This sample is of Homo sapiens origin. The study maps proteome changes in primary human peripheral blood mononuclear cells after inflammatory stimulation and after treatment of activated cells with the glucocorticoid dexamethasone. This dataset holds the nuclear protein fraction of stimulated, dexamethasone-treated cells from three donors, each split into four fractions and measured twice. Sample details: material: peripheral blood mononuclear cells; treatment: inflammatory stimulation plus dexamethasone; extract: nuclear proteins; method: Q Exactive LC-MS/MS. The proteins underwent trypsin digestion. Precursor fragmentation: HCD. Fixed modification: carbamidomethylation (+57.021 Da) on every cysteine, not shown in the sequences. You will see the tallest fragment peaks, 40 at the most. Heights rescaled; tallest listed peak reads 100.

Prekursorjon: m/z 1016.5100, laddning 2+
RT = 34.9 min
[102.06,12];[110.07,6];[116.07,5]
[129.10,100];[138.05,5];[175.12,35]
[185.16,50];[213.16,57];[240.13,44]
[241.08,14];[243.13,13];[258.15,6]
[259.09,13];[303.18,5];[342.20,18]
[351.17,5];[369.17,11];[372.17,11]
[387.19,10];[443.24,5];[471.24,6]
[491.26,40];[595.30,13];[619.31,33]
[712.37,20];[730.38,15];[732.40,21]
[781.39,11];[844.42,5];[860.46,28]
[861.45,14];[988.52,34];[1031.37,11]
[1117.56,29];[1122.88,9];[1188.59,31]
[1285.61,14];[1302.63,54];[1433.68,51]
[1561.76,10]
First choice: VLEEKMNAEQQLQSTQR, very high
Mods: none
Theoretical neutral mass: 2031.0055 Da
Backbone bonds with an ion: 14 of 16
Protein: TRAF3-interacting JNK-activating modulator (TRAF3IP3, Q9Y228)
Residues: 290-306
Peak annotations: 102.06 immonium E, 175.12 y1, 185.16 a2, 213.16 b2, 240.13 internal EK-H2O, 241.08 internal EE-H2O, 243.13 internal LE, 258.15 internal EK, 259.09 internal EE, 303.18 y2, 342.20 b3, 369.17 internal EEK-H2O, 372.17 internal LEE, 387.19 internal EEK, 471.24 b4, 491.26 y4, 619.31 y5, 712.37 b6-H2O, 730.38 b6, 732.40 y6, 781.39 y13 2+, 844.42 b7, 860.46 y7, 988.52 y8, 1117.56 y9, 1188.59 y10, 1285.61 y11-NH3, 1302.63 y11, 1433.68 y12, 1561.76 y13